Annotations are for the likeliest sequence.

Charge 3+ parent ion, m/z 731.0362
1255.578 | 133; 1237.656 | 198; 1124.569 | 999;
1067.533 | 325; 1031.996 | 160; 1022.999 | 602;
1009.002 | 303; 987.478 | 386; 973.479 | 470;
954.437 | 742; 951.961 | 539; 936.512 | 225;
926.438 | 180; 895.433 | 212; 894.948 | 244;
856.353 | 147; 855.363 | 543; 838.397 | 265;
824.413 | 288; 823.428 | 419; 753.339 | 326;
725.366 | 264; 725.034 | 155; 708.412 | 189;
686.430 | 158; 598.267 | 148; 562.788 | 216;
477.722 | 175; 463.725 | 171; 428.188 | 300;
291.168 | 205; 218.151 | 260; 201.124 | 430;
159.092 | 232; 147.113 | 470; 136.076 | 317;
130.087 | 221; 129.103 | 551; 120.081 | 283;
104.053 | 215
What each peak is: 147.11 -> y1 +K; 218.15 -> y2 +A; 686.43 -> y7; 823.43 -> y8 +D(na); 936.51 -> y9 +I; 1124.57 -> y11 +GM; 562.79 -> y11^2; 1237.66 -> y12 +I; 598.27 -> b4; 855.36 -> b6 +EQ; 428.19 -> b6^2; 954.44 -> b7 +V; 477.72 -> b7^2; 1067.53 -> b8 +I; 1255.58 -> b10 +GM; 753.34 -> b12^2 +ID(na); 838.40 -> b14^2 +GI; 894.95 -> b15^2 +L; 951.96 -> b16^2 +N; 987.48 -> b17^2 +A; 1023.00 -> b18^2 +A; 129.10 -> y1-H2O; 130.09 -> y1-NH3; 201.12 -> y2-NH3; 926.44 -> a7; 725.03 -> precursor-H2O^3; 725.37 -> precursor-NH3^3; 104.05 -> imm M; 136.08 -> imm Y
Putative peptide: YYRDEQVIGMIDGILNAAK with a sodium ion in place of a proton (+21.982 Da) (unlocalised)
Confidence: 0.90
Runners-up: none
Precursor neutral mass: 2190.087 Da

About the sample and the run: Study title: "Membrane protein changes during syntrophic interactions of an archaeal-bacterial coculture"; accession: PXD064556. Species listed for the study: Nitratidesulfovibrio vulgaris str. Hildenborough and Methanococcus maripaludis S2. Conditions of this sample: material: whole cells; medium: CCMA medium, anaerobic, 37 °C; time: stationary phase. The sample was digested using trypsin. Fragmentation: HCD; instrument: Orbitrap Exploris 480.